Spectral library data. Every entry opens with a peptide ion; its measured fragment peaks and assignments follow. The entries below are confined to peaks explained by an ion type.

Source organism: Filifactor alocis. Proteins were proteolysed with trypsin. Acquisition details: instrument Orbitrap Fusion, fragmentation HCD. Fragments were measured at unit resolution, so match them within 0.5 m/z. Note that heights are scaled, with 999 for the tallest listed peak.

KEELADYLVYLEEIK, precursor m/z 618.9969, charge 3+
146.97 139 y1
260.20 150 y2
371.15 114 y3-H2O
372.14 151 y3-NH3
389.14 147 y3
447.13 76 y7++
500.28 106 b4
518.28 209 y4
519.26 83 y4 isotope
553.14 78 b5-H2O
631.44 417 y5
632.47 130 y5 isotope
668.32 71 b6-H2O
686.23 442 b6
687.28 251 b6 isotope
733.87 106 b12++
794.32 999 y6
795.39 460 y6 isotope
831.43 72 b7-H2O
849.21 812 b7
850.32 403 b7 isotope
893.33 591 y7
894.32 309 y7 isotope
962.39 588 b8
963.41 308 b8 isotope
1061.45 251 b9
1062.43 97 b9 isotope
Confidence: 99%

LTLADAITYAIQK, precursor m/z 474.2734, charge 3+
147.02 232 y1
187.02 553 a2
215.18 327 b2
257.15 188 y2-H2O
258.08 577 y2-NH3 or b5++
275.14 368 y2
371.21 150 y3-NH3 or a4
388.17 291 y3
454.25 412 y8++
459.25 702 y4
460.32 286 y4 isotope
514.24 176 b5
585.35 176 b6
586.28 79 b6 isotope
622.32 526 y5
623.26 237 y5 isotope
723.32 999 y6
724.29 439 y6 isotope
Confidence: 99%

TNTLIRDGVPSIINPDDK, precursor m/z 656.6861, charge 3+
147.11 86 y1
216.08 187 b2
262.12 256 y2
412.24 72 b4-H2O
474.07 430 y4
475.16 90 y4 isotope
499.96 999 y9++
525.18 98 b5-H2O or b10-H2O++
571.28 75 y5-NH3
588.19 337 y5
589.20 73 y5 isotope
701.26 350 y6
702.21 117 y6 isotope
713.51 76 y13++
814.32 188 y7 or b7
826.64 129 y15++
871.36 229 b8
872.38 150 b8 isotope
877.17 309 y16++
901.30 373 y8
902.32 171 y8 isotope
934.41 87 y17++
952.42 75 b9-H2O
970.38 756 b9
971.41 538 b9 isotope
998.43 483 y9
999.46 225 y9 isotope
Confidence: 99%

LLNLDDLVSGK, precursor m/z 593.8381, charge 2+
199.13 919 a2
204.11 47 y2
227.14 248 b2
291.25 293 y3
341.16 154 b3
390.14 136 y4
503.29 59 y5
537.37 57 y10++
618.36 132 y6
733.30 310 y7
734.26 131 y7 isotope
846.38 324 y8
847.46 157 y8 isotope
943.40 125 y9-NH3
944.28 55 y9-NH3 isotope
960.35 999 y9
961.34 352 y9 isotope
1073.47 95 y10
Confidence: 99%